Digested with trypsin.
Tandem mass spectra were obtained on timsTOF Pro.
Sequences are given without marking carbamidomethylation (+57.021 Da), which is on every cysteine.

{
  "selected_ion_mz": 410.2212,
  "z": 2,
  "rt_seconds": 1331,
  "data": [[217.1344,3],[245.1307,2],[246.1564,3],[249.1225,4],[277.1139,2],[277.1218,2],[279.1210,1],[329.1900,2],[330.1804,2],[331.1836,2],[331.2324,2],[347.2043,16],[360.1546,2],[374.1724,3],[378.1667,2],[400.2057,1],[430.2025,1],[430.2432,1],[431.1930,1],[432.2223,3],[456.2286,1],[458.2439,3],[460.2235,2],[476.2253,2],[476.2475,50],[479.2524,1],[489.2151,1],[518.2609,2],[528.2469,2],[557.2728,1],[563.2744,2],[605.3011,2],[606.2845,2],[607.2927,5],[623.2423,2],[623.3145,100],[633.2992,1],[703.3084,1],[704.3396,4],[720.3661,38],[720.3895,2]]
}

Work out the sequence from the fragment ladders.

The precursor has m/z 410.2212 and charge 2+, which gives a neutral mass of 818.428 Da.

Starting from water plus a proton (19.018), the y series reads from the C-terminus:
y2 246.1564: +227.1386 = a gap (could be A + R, or L/I + N, or Q + V, in either order)
y3 347.2043: +101.0479 = T
y4 476.2475: +129.0432 = E
y5 623.3145: +147.0670 = F
y6 720.3661: +97.0516 = P
Remaining mass between the last y ion and MH+: 99.07 = V

Reading, N- to C-terminus: VPFET[227.1386] (unresolved stretches are given as masses).

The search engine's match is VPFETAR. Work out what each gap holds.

AR accounts for the 227.1386 gap (calc. 227.138).
Whole peptide: calculated 818.429 Da, measured 818.428.

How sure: very strong
Peak identities:
  246.1564 y2
  347.2043 y3
  476.2475 y4
  623.3145 y5
  720.3661 y6
  329.1900 y3-18
  330.1804 y3-17
  605.3011 y5-18
  606.2845 y5-17
  217.1344 int. PF-28
  245.1307 int. PF
  360.1546 int. FET-18
  374.1724 int. PFE
  378.1667 int. FET